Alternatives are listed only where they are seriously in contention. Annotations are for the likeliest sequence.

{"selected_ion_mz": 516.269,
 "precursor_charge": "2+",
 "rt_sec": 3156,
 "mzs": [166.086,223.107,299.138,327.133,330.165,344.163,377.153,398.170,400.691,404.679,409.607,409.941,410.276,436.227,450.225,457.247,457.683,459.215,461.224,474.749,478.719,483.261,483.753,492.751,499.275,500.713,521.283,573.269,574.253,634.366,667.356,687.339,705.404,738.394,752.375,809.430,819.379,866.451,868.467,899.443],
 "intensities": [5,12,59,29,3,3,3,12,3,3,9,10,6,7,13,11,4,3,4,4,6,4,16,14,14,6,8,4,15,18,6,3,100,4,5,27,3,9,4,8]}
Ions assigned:
y1	166.086
y2	223.107
a2	299.138
b2	327.133
b3	398.170
y5	521.283
y6	634.366
b5	667.356
y7	705.404
b6	738.394
b7	809.430
b8	866.451
y8	868.467
Match: YYALRAAGF, very high, 99%
Calculated monoisotopic mass: 1030.5236 Da; Backbone bonds with an ion: 8 of 8; Protein match: Very long chain fatty acid elongase 6 (ELOVL6, Q9H5J4); Position in protein: 180-188; Organism: Homo sapiens; Residues the ladder does not order: none

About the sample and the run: The sample originates from Homo sapiens. The peptides under study were measured in the absence of a protease digestion step. The fragments were produced by CID.